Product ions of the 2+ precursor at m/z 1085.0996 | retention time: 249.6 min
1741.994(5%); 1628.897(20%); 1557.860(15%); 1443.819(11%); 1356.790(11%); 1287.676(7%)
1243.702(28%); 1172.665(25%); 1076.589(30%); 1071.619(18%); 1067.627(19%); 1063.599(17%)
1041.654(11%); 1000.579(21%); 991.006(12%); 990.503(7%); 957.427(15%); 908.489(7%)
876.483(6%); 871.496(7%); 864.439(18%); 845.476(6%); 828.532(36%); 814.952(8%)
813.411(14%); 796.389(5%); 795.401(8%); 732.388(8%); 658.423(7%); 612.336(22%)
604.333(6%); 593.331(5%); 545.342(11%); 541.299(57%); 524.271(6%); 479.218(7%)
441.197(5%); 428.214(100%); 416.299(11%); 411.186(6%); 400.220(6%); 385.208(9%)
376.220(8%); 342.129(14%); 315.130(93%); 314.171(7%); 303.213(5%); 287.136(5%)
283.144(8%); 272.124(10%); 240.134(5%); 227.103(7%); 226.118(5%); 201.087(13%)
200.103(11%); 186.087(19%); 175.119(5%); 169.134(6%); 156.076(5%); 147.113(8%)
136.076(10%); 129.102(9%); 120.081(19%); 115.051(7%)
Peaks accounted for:
| m/z | ion |
|---|---|
| 428.214 | b4 |
| 315.130 | b3 |
| 541.299 | b5 |
| 828.532 | y7 |
| 1076.589 | parent-NH3 2+ |
| 1243.702 | y12 |
| 1172.665 | y11 |
| 612.336 | b6 |
| 1000.579 | y9 |
| 1628.897 | y16 |
| 186.087 | b2 |
| 1071.619 | y10 |
| 1557.860 | y15 |
| 813.411 | b8 |
| 201.087 | AE internal |
| 1356.790 | y13 |
| 416.299 | y3 |
| 545.342 | y4 |
| 1443.819 | y14 |
| 129.102 | y1-H2O |
| 795.401 | b8-H2O |
| 147.113 | y1 |
| 814.952 | y16 2+ |
| 115.051 | b1 |
| 314.171 | AEL internal |
| 908.489 | b9-H2O |
| 871.496 | y17 2+ |
| 658.423 | y5 |
| 400.220 | a4 |
| 303.213 | y2 |
| 796.389 | b8-NH3 |
| 287.136 | a3 |
| 1741.994 | y17 |
Putative peptide: [Carbamyl]-AAELIANSLATAGDGLIELRK
Reliability: 99%
Precursor mass error: +2.1 ppm
Share of listed intensity explained: 70%
Bonds covered: 18 of 20
From protein: Prohibitin 1 (PHB1, P35232)
Location: 220-240
Organism: Homo sapiens
Measured neutral mass: 2168.185 Da
Stretches of unproven order: G13-D14, G15-L16

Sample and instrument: Derived from Homo sapiens. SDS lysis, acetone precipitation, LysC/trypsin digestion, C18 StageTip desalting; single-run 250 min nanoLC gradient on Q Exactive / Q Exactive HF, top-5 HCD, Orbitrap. Conditions of this sample: material: cell line; strain: KURAMOCHI. The proteins had been digested by trypsin. Tandem mass spectra were obtained by HCD.